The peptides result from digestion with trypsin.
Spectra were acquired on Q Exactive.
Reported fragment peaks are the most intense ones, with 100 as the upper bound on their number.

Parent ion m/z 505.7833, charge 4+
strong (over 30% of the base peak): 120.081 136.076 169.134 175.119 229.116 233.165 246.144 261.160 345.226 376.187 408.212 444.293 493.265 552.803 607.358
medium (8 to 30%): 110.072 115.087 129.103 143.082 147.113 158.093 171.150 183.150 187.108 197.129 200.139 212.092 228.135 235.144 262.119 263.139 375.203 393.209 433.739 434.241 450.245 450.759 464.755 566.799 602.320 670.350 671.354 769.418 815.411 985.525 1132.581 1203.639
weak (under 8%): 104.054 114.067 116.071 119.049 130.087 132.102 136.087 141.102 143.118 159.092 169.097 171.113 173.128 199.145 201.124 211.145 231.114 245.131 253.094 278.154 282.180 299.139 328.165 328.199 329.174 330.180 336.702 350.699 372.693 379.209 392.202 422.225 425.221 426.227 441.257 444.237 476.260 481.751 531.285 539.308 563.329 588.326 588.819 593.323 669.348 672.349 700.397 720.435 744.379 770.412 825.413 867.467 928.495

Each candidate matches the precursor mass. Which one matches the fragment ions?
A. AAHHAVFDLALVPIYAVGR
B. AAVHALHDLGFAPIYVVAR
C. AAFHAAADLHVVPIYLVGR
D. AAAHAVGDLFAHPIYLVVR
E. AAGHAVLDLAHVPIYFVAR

Best fit: B

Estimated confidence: 0.99
Explained peaks:
110.072	imm(H)
115.087	a_2
120.081	imm(F)
136.076	imm(Y)
141.102	internal AP-CO
143.082	b_2
143.118	internal AV-CO
158.093	y_1-NH3
169.097	internal AP
171.113	internal AV
171.150	internal VV-CO
175.119	y_1
183.150	internal PI-CO
199.145	internal VV
211.145	internal PI
235.144	internal YV-CO
253.094	internal HD
263.139	internal YV
282.180	internal API
328.199	y_3-NH3
329.174	b_10^3
345.226	y_3
350.699	b_7^2
379.209	b_4
408.212	b_8^2
444.293	y_4
450.245	b_5
464.755	b_9^2
493.265	b_10^2
563.329	b_6
566.799	b_11^2
593.323	b_12-H2O^2
602.320	b_12^2
607.358	y_5
700.397	b_7
720.435	y_6
815.411	b_8
928.495	b_9
985.525	b_10
1132.581	b_11
1203.639	b_12